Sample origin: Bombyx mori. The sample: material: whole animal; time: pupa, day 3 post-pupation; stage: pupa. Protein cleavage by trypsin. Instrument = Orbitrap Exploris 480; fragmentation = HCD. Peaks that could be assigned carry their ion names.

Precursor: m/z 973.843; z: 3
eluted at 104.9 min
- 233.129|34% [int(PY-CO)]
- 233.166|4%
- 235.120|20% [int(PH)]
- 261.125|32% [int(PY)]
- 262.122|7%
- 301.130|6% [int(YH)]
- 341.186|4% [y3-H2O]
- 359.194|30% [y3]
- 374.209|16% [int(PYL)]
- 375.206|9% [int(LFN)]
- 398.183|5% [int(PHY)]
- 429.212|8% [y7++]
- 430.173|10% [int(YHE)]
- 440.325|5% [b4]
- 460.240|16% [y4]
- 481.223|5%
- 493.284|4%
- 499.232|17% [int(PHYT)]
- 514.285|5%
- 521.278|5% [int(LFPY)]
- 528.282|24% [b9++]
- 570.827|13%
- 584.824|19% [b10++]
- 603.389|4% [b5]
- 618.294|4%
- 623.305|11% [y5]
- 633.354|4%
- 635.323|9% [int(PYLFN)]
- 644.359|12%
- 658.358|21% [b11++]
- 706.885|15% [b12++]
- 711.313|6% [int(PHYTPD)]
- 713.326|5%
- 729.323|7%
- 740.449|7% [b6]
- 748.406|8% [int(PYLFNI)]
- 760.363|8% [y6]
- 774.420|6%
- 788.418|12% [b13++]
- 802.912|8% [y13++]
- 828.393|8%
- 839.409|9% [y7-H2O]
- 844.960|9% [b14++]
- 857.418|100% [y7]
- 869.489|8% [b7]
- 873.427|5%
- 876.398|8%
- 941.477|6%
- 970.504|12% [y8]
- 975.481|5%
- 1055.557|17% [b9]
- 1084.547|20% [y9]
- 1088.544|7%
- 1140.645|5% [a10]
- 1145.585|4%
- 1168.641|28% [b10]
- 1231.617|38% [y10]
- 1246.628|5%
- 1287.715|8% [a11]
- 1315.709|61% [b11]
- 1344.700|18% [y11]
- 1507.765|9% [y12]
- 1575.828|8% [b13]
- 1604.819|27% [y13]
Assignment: KVLVYHEGELFPYLFNIPHYTPDK, 99%
Mods: none
Formula: C142H203N31O36
Bond coverage: 17 of 23
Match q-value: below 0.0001
Measured neutral mass: 2918.507 Da
Residues whose order the peaks leave open: K1-V4, G8-E9, P22-K24